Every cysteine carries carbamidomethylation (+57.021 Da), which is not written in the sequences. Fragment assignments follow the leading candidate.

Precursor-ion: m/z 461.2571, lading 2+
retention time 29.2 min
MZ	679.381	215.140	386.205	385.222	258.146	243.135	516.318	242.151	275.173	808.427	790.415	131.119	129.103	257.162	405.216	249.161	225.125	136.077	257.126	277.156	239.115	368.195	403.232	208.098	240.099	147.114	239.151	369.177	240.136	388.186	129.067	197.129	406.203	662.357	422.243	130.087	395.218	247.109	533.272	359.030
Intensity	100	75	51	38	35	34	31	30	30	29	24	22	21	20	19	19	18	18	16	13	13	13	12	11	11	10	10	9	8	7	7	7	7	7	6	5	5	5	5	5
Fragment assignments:
y1-H2O: 129.103
y1-NH3: 130.087
imm. Y: 136.077
y1: 147.114
a2: 215.140
b2-H2O: 225.125
internal-LQ: 242.151
b2: 243.135
internal-YL-CO: 249.161
internal-QQ: 257.126
y2-H2O: 257.162
y2-NH3: 258.146
y2: 275.173
internal-YL: 277.156
y3-H2O: 385.222
y3-NH3: 386.205
b3-H2O: 388.186
y3: 403.232
internal-YLQ: 405.216
b3: 406.203
y4: 516.318
internal-YLQQ: 533.272
y5-NH3: 662.357
y5: 679.381
y6: 808.427
Likeliest peptide: IQ[+0.9840]YLQQK
Conf.: 98%
Other contenders: -
Calculated monoisotopic mass: 920.4967 Da; Error: +3.2 ppm; Share of listed intensity explained: 81%; Bonds covered: 6 of 6; Protein: tRNA:m(4)X modification enzyme TRM13 homolog (TRMT13, Q9NUP7); Precursor neutral mass: 920.500 Da

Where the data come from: The sample originates from Homo sapiens. Protease used: trypsin. Fragment ions were generated by HCD.